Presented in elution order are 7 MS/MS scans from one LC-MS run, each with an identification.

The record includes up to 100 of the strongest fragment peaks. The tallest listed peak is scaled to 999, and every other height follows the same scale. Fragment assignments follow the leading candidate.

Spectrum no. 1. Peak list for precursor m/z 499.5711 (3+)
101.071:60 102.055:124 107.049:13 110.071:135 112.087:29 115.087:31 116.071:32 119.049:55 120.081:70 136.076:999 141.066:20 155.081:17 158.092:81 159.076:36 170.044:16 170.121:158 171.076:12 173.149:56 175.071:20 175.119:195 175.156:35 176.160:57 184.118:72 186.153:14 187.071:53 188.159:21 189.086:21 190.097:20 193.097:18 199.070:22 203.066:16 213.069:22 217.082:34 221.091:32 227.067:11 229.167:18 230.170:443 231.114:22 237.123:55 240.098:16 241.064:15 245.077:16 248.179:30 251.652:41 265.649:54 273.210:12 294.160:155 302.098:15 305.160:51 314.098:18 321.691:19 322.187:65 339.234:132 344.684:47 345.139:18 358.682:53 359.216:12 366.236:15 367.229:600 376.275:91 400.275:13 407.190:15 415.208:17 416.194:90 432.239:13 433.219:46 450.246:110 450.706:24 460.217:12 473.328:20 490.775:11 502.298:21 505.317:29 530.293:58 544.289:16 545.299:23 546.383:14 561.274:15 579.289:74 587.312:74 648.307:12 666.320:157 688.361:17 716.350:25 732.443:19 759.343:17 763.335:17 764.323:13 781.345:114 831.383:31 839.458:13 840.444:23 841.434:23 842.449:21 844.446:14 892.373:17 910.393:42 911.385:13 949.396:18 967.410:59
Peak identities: y1 (175.12); y2 (322.19); y3 (450.25); y4 (579.29); y5 (666.32); y6 (781.35); y7 (910.39); y8 (967.41); b1 (367.23); b1²⁺ (184.12); b2 (530.29); b2²⁺ (265.65); b3 (587.31); b3²⁺ (294.16); b4 (716.35); b4²⁺ (358.68); b5 (831.38); b5²⁺ (416.19); y1-NH3 (158.09); y2-NH3 (305.16); y3-NH3 (433.22); y4-H2O (561.27); y5-H2O (648.31); y6-H2O (763.34); y6-NH3 (764.32); y7-H2O (892.37); y8-H2O (949.40); b5-H2O²⁺ (407.19); b6-H2O²⁺ (450.71); a1 (339.23); a2 (502.30); a4 (688.36); GE-CO internal (159.08); DS-CO internal (175.07); GE internal (187.07); SE-CO internal (189.09); YG-CO internal (193.10); SE-H2O internal (199.07); DS internal (203.07); SE internal (217.08); YG internal (221.09); ED-H2O internal (227.07); ED internal (245.08); GED internal (302.10); SEQ internal (345.14); Imm-Q (101.07); Imm-E (102.06); Imm-H (110.07); Imm-R-NH3 (112.09); Imm-F (120.08); Imm-Y (136.08); cleaved tag (230.17)
Suggested sequence: [+229.1629]-HYGEDSEQFR [99%]
Modified residues: a TMT 6/10/11-plex tag on the N-terminus | Explained intensity: 78%

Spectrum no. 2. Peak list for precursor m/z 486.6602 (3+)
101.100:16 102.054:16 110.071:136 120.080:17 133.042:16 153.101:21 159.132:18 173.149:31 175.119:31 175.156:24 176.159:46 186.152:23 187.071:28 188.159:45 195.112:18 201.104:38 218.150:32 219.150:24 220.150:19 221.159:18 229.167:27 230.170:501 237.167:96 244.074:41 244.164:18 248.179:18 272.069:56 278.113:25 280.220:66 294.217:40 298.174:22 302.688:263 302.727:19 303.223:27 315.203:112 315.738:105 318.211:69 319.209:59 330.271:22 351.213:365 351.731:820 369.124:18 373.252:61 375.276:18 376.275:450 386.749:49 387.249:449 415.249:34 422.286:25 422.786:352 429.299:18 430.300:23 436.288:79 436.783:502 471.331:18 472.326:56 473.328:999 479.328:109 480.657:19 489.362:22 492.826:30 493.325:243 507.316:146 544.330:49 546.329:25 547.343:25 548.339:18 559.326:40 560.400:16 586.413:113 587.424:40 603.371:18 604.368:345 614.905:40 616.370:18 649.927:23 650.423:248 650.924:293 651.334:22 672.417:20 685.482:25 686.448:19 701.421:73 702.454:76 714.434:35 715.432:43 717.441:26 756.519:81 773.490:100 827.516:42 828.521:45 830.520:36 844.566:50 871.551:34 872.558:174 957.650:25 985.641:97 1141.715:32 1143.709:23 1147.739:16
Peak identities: y1 (376.28); y2 (473.33); y2²⁺ (237.17); y3 (586.41); y4 (685.48); y4³⁺ (229.17); y5 (756.52); y6 (871.55); b1 (587.42); b1²⁺ (294.22); b2 (702.45); b2²⁺ (351.73); b3 (773.49); b3²⁺ (387.25); b4 (872.56); b4²⁺ (436.78); b5 (985.64); b5²⁺ (493.33); a4 (844.57); a5 (957.65); precursor-H2O³⁺ (480.66); DA internal (187.07); cleaved tag (230.17)
Suggested sequence: [+229.1629]-K[+229.1629]DAVIPK[+229.1629] [99%]
Modified residues: a TMT 6/10/11-plex tag on the N-terminus, a TMT 6/10/11-plex tag on K1 and a TMT 6/10/11-plex tag on K7 | Explained intensity: 52% | Protein: C-type lectin domain family 3 member B (CLEC3B, A0A8C0N269)

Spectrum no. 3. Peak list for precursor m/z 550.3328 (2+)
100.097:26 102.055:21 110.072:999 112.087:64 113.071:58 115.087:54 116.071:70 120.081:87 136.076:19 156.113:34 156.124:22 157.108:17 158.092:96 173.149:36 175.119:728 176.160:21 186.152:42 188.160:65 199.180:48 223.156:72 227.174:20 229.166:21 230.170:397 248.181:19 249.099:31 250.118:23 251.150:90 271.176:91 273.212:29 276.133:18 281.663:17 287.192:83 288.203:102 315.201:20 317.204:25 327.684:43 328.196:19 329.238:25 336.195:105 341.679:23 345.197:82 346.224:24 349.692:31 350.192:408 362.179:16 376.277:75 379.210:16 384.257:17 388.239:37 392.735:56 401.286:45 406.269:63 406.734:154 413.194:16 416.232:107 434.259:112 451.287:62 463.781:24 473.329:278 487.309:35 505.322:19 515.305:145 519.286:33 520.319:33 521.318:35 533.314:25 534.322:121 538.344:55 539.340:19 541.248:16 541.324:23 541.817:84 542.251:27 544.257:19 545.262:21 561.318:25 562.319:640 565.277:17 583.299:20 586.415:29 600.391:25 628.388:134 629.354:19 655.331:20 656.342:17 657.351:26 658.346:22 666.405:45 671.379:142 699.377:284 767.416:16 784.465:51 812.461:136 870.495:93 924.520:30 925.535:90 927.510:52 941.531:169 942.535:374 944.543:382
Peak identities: y1 (175.12); y2 (288.20); y3 (401.29); y4 (538.34); y5 (666.41); b1 (287.19); b2 (434.26); b3 (562.32); b4 (699.38); b4²⁺ (350.19); b5 (812.46); b5²⁺ (406.73); y1-H2O (157.11); y1-NH3 (158.09); y2-NH3 (271.18); y3-NH3 (384.26); y4-NH3 (521.32); b4-NH3²⁺ (341.68); a2 (406.27); a3 (534.32); a4 (671.38); a5 (784.47); precursor-H2O²⁺ (541.32); precursor-NH3²⁺ (541.82); LL-CO internal (199.18); HL-CO internal (223.16); LL internal (227.17); HL internal (251.15); FQ internal (276.13); QHL internal (379.21); FQH internal (413.19); Imm-H (110.07); Imm-R-NH3 (112.09); Imm-F (120.08); cleaved tag (230.17)
Suggested sequence: [+229.1629]-GFQHLLR [99%]
Modified residues: a TMT 6/10/11-plex tag on the N-terminus | Explained intensity: 60% | Protein: Serpin family A member 3 (SERPINA3, A0A8P0NIS8)

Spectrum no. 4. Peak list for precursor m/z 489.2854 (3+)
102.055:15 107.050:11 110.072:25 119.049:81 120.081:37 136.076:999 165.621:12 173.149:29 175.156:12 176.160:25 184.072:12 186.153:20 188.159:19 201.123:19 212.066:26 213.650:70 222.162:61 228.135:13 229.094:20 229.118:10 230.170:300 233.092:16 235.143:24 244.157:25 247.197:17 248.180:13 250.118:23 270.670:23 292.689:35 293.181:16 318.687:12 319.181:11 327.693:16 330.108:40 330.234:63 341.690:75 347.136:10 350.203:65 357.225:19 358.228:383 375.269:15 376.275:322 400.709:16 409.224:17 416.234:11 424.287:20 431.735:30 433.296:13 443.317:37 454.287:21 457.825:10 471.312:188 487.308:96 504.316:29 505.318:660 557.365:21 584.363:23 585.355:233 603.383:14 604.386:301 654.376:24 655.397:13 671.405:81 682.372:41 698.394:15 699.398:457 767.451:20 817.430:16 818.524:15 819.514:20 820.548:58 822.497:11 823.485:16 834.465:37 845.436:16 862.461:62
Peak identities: y1 (376.28); y2 (505.32); y3 (604.39); y4 (767.45); b1 (358.23); b2 (471.31); b3 (585.36); b4 (699.40); b5 (862.46); y2-H2O (487.31); y2-H2O²⁺ (244.16); b2-NH3 (454.29); b4-NH3 (682.37); b5-NH3 (845.44); a1 (330.23); a2 (443.32); a3 (557.37); a4 (671.41); a5 (834.47); VE-CO internal (201.12); IN internal (228.14); NN internal (229.09); VE internal (229.12); Imm-E (102.06); Imm-Y (136.08); cleaved tag (230.17)
Suggested sequence: [+229.1629]-QINNYVEK[+229.1629] [99%]
Modified residues: a TMT 6/10/11-plex tag on the N-terminus and a TMT 6/10/11-plex tag on K8 | Explained intensity: 78%

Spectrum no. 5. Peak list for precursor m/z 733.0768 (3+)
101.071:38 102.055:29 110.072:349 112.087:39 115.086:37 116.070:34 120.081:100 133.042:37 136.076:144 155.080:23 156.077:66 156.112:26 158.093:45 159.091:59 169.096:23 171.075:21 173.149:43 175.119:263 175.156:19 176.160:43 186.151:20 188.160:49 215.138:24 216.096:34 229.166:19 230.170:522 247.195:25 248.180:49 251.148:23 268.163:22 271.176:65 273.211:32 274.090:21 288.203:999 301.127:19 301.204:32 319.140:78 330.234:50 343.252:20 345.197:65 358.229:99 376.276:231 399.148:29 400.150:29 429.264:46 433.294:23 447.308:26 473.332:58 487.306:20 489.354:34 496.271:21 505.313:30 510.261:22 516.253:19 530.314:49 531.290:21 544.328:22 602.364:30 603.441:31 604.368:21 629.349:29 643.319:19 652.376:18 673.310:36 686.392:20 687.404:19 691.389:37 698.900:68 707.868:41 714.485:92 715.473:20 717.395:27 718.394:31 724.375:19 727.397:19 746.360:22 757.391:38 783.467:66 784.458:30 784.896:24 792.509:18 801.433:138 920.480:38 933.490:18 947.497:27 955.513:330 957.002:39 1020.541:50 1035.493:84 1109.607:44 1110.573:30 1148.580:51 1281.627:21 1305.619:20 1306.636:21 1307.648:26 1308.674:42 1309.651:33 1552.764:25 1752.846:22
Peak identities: y1 (175.12); y2 (288.20); y7 (783.47); y12²⁺ (698.90); b1 (358.23); b2 (429.26); b3 (530.31); b6 (801.43); b16²⁺ (955.51); y1-NH3 (158.09); y2-NH3 (271.18); a1 (330.23); precursor-NH3³⁺ (727.40); PGL internal (268.16); Imm-Q (101.07); Imm-E (102.06); Imm-R-NH3 (112.09); cleaved tag (230.17)
Suggested sequence: [+229.1629]-QATVGDINTERPGLLDLR [90%]
Modified residues: a TMT 6/10/11-plex tag on the N-terminus | Explained intensity: 46%

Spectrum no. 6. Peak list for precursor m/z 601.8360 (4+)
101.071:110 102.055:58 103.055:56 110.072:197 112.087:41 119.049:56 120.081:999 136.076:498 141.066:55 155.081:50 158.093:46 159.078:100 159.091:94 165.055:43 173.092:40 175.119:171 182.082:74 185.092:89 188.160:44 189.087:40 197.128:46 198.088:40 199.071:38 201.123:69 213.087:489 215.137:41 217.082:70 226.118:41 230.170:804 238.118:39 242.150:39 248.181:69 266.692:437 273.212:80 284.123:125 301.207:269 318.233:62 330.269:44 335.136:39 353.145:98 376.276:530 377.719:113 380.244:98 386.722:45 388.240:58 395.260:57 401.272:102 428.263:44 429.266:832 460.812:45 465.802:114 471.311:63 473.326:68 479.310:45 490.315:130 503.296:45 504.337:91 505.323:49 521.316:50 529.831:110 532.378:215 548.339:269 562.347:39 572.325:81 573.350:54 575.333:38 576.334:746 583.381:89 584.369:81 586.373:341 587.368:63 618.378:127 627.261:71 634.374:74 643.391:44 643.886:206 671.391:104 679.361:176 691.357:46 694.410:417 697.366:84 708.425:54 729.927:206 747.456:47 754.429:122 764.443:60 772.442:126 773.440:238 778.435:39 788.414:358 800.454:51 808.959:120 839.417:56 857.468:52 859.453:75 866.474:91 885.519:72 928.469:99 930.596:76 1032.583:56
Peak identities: y1 (175.12); y2 (532.38); y2²⁺ (266.69); y6 (930.60); y6²⁺ (465.80); y7²⁺ (529.83); y8²⁺ (586.37); y9²⁺ (643.89); y10²⁺ (694.41); y11²⁺ (729.93); y12²⁺ (773.44); y13²⁺ (808.96); y14²⁺ (866.47); b1 (301.21); b2 (429.27); b3 (576.33); b5 (788.41); b6 (859.45); y1-NH3 (158.09); y7-NH3²⁺ (521.32); y12-H2O²⁺ (764.44); y13-NH3²⁺ (800.45); y14-H2O²⁺ (857.47); b7-H2O (928.47); a1 (273.21); a2 (401.27); a3 (548.34); AS-H2O internal (141.07); AT-H2O internal (155.08); AS internal (159.08); AT internal (173.09); PD-CO internal (185.09); TD-CO internal (189.09); TD-H2O internal (199.07); PD internal (213.09); TD internal (217.08); LQ internal (242.15); PDA internal (284.12); Imm-Q (101.07); Imm-R-NH3 (112.09); Imm-F (120.08); cleaved tag (230.17)
Suggested sequence: [+229.1629]-AQFPDASATDLQGLIDK[+229.1629]R [99%]
Modified residues: a TMT 6/10/11-plex tag on the N-terminus and a TMT 6/10/11-plex tag on K17 | Explained intensity: 64% | Protein: Vitamin D-binding protein (GC, A0A8P0TJY2)

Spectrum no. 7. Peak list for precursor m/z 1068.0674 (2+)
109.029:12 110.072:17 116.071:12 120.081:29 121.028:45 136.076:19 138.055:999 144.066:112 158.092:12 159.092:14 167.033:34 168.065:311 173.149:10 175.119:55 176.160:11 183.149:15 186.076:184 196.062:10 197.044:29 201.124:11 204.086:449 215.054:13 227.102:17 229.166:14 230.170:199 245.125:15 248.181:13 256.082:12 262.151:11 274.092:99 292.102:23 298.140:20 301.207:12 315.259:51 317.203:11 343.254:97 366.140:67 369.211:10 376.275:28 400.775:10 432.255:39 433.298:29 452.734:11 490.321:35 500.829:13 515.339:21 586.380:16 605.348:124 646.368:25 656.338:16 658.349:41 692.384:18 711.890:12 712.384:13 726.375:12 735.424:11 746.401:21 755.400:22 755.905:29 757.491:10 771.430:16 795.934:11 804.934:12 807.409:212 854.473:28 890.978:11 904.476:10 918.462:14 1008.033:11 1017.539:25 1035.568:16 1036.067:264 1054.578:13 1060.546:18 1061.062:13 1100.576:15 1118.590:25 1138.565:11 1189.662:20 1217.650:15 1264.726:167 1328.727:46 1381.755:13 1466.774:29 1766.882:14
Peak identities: y1 (175.12); y2 (262.15); y4 (432.26); y6 (658.35); y7 (771.43); y8 (918.46); y12 (1328.73); b1 (343.25); b2 (490.32); b3 (605.35); b4 (692.38); b5 (807.41); b7 (1017.54); b8 (1118.59); b9 (1217.65); y1-NH3 (158.09); y2-NH3 (245.13); y8-CH4SO (854.47); y12-CH4SO (1264.73); y14-CH4SO (1466.77); b8-H2O (1100.58); a1 (315.26); a9 (1189.66); precursor-CH4SO²⁺ (1036.07); Imm-F (120.08); cleaved tag (230.17)
Suggested sequence: [+229.1629]-LFDSDPITVM[+15.9949]IPEAVSR [99%]
Modified residues: a TMT 6/10/11-plex tag on the N-terminus and oxidation on M10 | Explained intensity: 34% | Protein: Clusterin (CLU, P25473)

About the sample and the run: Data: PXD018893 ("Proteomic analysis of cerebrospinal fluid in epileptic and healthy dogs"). Species sampled: Canis lupus familiaris. The sample: material: cerebrospinal fluid. Digestion was done with trypsin. Measured on Q Exactive Plus.